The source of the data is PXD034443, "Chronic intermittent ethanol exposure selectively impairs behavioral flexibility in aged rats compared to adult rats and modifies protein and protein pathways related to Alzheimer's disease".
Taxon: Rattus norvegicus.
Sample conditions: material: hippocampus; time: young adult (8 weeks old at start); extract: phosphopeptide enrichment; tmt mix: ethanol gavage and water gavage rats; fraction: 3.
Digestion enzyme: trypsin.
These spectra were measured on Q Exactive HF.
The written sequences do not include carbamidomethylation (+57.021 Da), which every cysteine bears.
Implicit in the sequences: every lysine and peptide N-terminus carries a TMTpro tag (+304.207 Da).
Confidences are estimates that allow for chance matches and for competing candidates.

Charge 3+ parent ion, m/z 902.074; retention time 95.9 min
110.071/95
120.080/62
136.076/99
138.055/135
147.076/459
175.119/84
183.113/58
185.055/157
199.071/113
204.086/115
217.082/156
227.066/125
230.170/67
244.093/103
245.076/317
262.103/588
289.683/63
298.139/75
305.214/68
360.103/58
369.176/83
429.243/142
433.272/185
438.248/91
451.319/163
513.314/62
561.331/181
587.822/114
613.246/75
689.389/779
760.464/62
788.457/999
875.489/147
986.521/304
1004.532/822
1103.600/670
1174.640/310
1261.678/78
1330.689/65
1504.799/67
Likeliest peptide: QQQVSEVASSGVAS[+79.9663]LDEDEVDQ
Confidence: 85%
Also possible: QQQVSEVASS[+79.9663]GVASLDEDEVDQ (10%)
Localization is not certain.
Chemical formula: C101[13C]7H176N27[15N]2O49P
Monoisotopic mass: 2703.2085 Da
Cleavages seen: 12 of 21
Source protein: RCG36585, isoform CRA_d (Fam131a, A6JS87)
Position in protein: 340-361
Organism: Rattus norvegicus
Observed mass: 2703.200 Da
Annotation for the leading candidate: 147.08 is y1; 199.07 is int(SE-H2O); 217.08 is int(SE); 244.09 is y2-H2O; 245.08 is y2-NH3; 262.10 is y2; 305.21 is tag ion; 360.10 is int(DED); 433.27 is b1; 561.33 is b2; 689.39 is b3; 760.46 is a4; 788.46 is b4; 875.49 is b5; 986.52 is b6-H2O; 1004.53 is b6; 1103.60 is b7; 1174.64 is b8; 1261.68 is b9; 1330.69 is b10-H2O; 1504.80 is b12